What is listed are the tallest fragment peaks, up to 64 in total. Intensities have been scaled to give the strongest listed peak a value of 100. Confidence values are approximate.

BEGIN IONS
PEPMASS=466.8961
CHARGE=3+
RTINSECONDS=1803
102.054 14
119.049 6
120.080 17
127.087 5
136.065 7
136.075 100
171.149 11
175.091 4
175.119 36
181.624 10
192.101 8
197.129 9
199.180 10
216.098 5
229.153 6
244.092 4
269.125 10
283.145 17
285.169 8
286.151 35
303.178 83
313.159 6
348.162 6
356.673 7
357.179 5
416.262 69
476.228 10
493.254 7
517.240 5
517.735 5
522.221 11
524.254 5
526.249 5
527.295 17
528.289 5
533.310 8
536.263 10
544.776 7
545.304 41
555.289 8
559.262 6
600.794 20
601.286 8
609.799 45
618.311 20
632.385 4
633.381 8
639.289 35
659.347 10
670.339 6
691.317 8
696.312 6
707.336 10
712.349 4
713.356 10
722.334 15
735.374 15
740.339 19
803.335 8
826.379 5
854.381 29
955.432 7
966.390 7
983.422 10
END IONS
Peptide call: YFRGDTNELQR (0.99)
Monoisotopic mass: 1397.6688 Da
Precursor mass error: -1.6 ppm
Explained intensity: 70%
Cleavages seen: 8 of 10
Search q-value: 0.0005
Measured neutral mass: 1397.666 Da
Fragment matches: 175.119 = y1, 303.178 = y2, 416.262 = y3, 545.304 = y4, 659.347 = y5, 544.776 = y9 2+, 618.311 = y10 2+, 639.289 = b5, 740.339 = b6, 854.381 = b7, 983.422 = b8, 285.169 = y2-H2O, 286.151 = y2-NH3, 527.295 = y4-H2O, 536.263 = y9-NH3 2+, 609.799 = y10-NH3 2+, 966.390 = b8-NH3, 283.145 = a2, 826.379 = a7, 955.432 = a8, 216.098 = internal TN, 244.092 = internal NE, 357.179 = internal NEL, 476.228 = internal FRGD, 102.054 = E immonium, 120.080 = F immonium, 136.075 = Y immonium

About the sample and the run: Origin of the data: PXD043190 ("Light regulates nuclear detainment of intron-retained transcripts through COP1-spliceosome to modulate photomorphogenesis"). The sample was sourced from Arabidopsis thaliana. Conditions of this sample: genotype: DCS3 overexpression (HA tag); treatment: immunoprecipitation bait DCS3 (HA tag). Cleavage enzyme: trypsin. How were the spectra acquired? On Orbitrap Fusion, using HCD.